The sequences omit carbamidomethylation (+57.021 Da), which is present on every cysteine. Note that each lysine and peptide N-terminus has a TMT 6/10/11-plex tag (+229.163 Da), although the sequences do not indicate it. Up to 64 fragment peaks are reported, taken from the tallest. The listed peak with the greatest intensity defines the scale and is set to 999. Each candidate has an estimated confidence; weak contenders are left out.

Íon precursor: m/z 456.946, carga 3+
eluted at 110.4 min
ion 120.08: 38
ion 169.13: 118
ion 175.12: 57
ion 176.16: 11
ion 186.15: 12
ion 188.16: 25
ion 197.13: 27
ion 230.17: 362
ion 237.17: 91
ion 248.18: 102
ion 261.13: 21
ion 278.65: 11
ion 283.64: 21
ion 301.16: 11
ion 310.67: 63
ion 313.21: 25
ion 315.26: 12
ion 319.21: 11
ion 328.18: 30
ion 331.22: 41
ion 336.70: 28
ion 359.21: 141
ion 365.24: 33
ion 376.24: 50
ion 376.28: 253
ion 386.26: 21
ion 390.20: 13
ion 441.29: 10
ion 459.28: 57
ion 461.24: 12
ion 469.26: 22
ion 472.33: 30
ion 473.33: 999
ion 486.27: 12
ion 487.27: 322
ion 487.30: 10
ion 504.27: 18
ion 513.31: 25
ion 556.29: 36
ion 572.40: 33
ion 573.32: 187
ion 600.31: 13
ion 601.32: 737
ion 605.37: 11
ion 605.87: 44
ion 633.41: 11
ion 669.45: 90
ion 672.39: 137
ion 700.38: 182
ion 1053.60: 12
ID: EQNVPVPK, 99%
Formula: C56[13C]8H107N13[15N]2O17; Bonds covered: 7 of 7; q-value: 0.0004; Neutral mass: 1367.816 Da; Order taken from the database: none
Fragment ions:
ion 120.08: 38 n/a
ion 169.13: 118 int VP-CO
ion 175.12: 57 n/a
ion 176.16: 11 n/a
ion 186.15: 12 n/a
ion 188.16: 25 n/a
ion 197.13: 27 int VP
ion 230.17: 362 whole tag
ion 237.17: 91 y2++
ion 248.18: 102 n/a
ion 261.13: 21 n/a
ion 278.65: 11 n/a
ion 283.64: 21 n/a
ion 301.16: 11 n/a
ion 310.67: 63 n/a
ion 313.21: 25 n/a
ion 315.26: 12 n/a
ion 319.21: 11 n/a
ion 328.18: 30 n/a
ion 331.22: 41 a1
ion 336.70: 28 n/a
ion 359.21: 141 b1
ion 365.24: 33 n/a
ion 376.24: 50 n/a
ion 376.28: 253 y1
ion 386.26: 21 n/a
ion 390.20: 13 n/a
ion 441.29: 10 n/a
ion 459.28: 57 a2
ion 461.24: 12 n/a
ion 469.26: 22 b2-H2O
ion 472.33: 30 n/a
ion 473.33: 999 y2
ion 486.27: 12 n/a
ion 487.27: 322 b2
ion 487.30: 10 n/a
ion 504.27: 18 n/a
ion 513.31: 25 n/a
ion 556.29: 36 n/a
ion 572.40: 33 y3
ion 573.32: 187 a3
ion 600.31: 13 n/a
ion 601.32: 737 b3
ion 605.37: 11 n/a
ion 605.87: 44 n/a
ion 633.41: 11 n/a
ion 669.45: 90 y4
ion 672.39: 137 a4
ion 700.38: 182 b4
ion 1053.60: 12 n/a

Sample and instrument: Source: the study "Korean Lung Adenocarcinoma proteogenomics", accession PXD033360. Species of origin: Homo sapiens. Sample conditions: material: lung tissue; clinical group: never-smoker lung adenocarcinoma without EGFR or ALK alteration; extract: tryptic peptides, high-pH reversed-phase fraction, global proteome; fraction: 11. enzyme=trypsin. Fragmentation by HCD; spectra measured on Q Exactive.